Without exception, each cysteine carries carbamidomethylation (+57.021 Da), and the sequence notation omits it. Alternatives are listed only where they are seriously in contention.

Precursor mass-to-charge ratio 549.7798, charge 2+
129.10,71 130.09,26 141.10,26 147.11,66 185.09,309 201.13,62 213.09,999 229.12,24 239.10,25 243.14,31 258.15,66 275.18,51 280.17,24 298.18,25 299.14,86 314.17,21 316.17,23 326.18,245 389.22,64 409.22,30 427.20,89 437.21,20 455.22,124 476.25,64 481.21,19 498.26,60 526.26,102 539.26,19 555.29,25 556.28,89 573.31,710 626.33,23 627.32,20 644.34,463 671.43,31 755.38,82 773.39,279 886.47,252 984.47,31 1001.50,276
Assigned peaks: y(1) (147.11); y(2) (275.18); y(3) (389.22); y(4) (476.25); y(5) (573.31); y(6) (644.34); y(7) (773.39); y(8) (886.47); y(9) (1001.50); b(2) (213.09); b(3) (326.18); b(4) (455.22); b(5) (526.26); y(1)-H2O (129.10); y(1)-NH3 (130.09); y(2)-NH3 (258.15); y(5)-H2O (555.29); y(5)-NH3 (556.28); y(6)-H2O (626.33); y(6)-NH3 (627.32); y(7)-H2O (755.38); b(4)-H2O (437.21); a(2) (185.09); a(3) (298.18); a(5) (498.26); internal DI-CO (201.13); internal DI (229.12); internal IE (243.14); internal PSN (299.14); internal IEA (314.17)
ID: PDIEAPSNQK
Conf.: near certain, 99%
Backbone bonds with an ion: 9 of 9
Protein: Sterile alpha motif domain-containing protein 7 (SAMD7, Q7Z3H4)
Location: 227-236
Taxon: Homo sapiens

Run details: Organism: Homo sapiens. The method of fragmentation was HCD.